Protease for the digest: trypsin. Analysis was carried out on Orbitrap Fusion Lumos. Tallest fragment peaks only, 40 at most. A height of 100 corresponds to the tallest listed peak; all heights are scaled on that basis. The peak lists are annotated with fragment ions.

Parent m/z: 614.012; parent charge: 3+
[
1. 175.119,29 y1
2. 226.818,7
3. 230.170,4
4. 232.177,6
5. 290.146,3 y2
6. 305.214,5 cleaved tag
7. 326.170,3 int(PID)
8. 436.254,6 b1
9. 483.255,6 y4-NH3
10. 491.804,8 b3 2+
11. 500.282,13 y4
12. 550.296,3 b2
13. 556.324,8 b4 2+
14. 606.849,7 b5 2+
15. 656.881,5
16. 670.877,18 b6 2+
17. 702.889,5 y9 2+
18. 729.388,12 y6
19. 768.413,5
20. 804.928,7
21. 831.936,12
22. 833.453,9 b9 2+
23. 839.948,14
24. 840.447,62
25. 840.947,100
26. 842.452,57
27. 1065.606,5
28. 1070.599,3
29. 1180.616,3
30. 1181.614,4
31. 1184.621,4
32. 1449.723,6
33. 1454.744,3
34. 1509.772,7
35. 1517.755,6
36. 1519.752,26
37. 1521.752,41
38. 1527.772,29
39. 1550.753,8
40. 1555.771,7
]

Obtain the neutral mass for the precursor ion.
1839.014 Da, which is the difference m/z − 1.00728 multiplied by 3.

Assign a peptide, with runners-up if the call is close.
(tmtpro)-MNK(tmtpro)ETQPIDR
Probability correct: 99%

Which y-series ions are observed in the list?
y1, y2, y4, y6 and y9.

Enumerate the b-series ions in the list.
b1, b2, b3, b4, b5, b6 and b9.

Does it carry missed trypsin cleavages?
1, located after K3.